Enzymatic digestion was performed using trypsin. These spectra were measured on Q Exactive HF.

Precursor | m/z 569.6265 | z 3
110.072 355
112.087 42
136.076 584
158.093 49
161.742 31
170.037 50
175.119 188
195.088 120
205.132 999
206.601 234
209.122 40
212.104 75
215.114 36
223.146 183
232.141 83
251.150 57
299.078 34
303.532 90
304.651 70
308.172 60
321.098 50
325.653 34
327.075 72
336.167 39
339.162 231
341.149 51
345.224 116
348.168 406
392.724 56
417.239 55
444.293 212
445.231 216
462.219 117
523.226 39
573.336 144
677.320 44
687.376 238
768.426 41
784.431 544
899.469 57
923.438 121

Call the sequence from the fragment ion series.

Converting the precursor at m/z 569.6265 (3+) to neutral mass gives 1705.858 Da.

Beginning at water plus a proton (19.018), read the y ions from the C-terminus:
y1 175.119: +156.101 = R
y2 232.141: +57.022 = G
y3 345.224: +113.083 = L/I
y4 444.293: +99.069 = V
y5 573.336: +129.043 = E
y6 687.376: +114.040 = N
y7 784.431: +97.055 = P
Taking the last y ion from MH+ leaves 922.43 = a stretch that the mass alone does not identify

b series, reading in from the N-terminus, initial value a proton (1.007):
b2 251.150: +250.143 = a gap (could be H + L/I, in either order)
b3 308.172: +57.022 = G
b4 445.231: +137.059 = H
b? 923.438: +478.207 = a stretch that the mass alone does not identify

So far the sequence reads {250.143}GH{478.207}PNEVLGR, with masses in place of the unread parts. Each L may be isoleucine.

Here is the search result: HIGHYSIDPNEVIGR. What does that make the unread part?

HI accounts for the 250.143 gap (calc. 250.143).
YSID accounts for the 478.207 gap (calc. 478.206).
Total: 1705.854 Da calculated, 1705.858 Da from the precursor.

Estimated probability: 99%
Assignments: 110.072 H immonium, 112.087 R-NH3 immonium, 136.076 Y immonium, 158.093 y1-NH3, 175.119 y1, 195.088 internal GH, 212.104 internal PN, 215.114 y2-NH3, 232.141 y2, 251.150 b2, 304.651 b5++, 308.172 b3, 339.162 b6-H2O++, 345.224 y3, 348.168 b6++, 392.724 y7++, 417.239 a4, 444.293 y4, 445.231 b4, 462.219 b8++, 573.336 y5, 677.320 b6-H2O, 687.376 y6, 784.431 y7, 923.438 b8